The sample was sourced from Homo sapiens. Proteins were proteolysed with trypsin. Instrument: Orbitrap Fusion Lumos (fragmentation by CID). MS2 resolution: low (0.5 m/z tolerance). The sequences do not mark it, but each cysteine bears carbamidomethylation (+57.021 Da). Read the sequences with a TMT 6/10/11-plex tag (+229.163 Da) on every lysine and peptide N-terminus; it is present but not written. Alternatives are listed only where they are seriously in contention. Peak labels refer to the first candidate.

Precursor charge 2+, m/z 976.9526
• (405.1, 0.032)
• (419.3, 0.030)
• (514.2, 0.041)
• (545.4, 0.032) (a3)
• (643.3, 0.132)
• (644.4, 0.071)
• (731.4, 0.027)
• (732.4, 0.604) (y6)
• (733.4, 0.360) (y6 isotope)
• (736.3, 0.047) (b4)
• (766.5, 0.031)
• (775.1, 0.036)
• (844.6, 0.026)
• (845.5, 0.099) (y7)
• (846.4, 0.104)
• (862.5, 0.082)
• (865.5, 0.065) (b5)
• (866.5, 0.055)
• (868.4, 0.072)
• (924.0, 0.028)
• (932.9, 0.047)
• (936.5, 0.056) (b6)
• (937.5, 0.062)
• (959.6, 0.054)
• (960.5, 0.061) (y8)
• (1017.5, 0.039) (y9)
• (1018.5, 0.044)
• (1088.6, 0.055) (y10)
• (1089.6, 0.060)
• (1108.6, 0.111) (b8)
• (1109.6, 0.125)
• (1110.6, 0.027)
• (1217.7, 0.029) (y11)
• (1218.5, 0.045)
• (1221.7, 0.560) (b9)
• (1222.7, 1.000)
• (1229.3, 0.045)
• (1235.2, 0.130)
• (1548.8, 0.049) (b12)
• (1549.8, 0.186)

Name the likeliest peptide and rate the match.
1. EVDYEAGDIPTEWEA	99%

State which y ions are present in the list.
y6, y7, y8, y9, y10 and y11.